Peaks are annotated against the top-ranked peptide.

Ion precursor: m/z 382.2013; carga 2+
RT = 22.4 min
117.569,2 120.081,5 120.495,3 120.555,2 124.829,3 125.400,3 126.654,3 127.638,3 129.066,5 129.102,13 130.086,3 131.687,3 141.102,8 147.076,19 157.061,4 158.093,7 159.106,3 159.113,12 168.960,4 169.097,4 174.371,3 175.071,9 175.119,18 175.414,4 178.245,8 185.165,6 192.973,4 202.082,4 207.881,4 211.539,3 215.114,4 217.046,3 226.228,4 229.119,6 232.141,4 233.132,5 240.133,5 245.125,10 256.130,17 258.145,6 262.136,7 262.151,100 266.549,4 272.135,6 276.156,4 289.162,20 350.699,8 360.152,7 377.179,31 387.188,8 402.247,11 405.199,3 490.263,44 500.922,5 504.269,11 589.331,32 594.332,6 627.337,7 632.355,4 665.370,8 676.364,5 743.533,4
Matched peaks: 175.119 (y1 +R) | 262.151 (y2 +S) | 377.179 (y3 +D) | 490.263 (y4 +I) | 589.331 (y5 +V) | 676.364 (y6 +S) | 175.071 (b2 +SS) | 158.093 (y1-NH3) | 245.125 (y2-NH3) | 360.152 (y3-NH3) | 157.061 (b2-H2O) | 256.130 (b3-H2O) | 147.076 (a2) | 229.119 (internal-ID)
Call: SSVIDSR (0.99)
Explained intensity: 54%
Backbone bonds with an ion: 6 of 6
Protein: Transcriptional repressor NrdR (nrdR, P67318)
Order taken from the database: none

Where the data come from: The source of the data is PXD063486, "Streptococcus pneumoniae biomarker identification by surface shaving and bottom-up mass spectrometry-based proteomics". The sample analysed here came from Streptococcus pneumoniae. Cells grown 18 h on Columbia blood agar, washed in PBS, immobilised in LPI flow cells, surface-shaved with trypsin 20 min, overnight digestion, desalted; nanoLC C18, 90 min gradient, Orbitrap DDA HCD, label-free quantification. Recorded for this sample: strain: CCUG 17113; material: intact cells (surface-shaved peptides); medium: Columbia agar with 5% horse blood; time: 18 h (stationary phase); extract: trypsin surface shaving; method: Orbitrap Fusion Lumos, DDA. Proteins were cut into peptides with trypsin.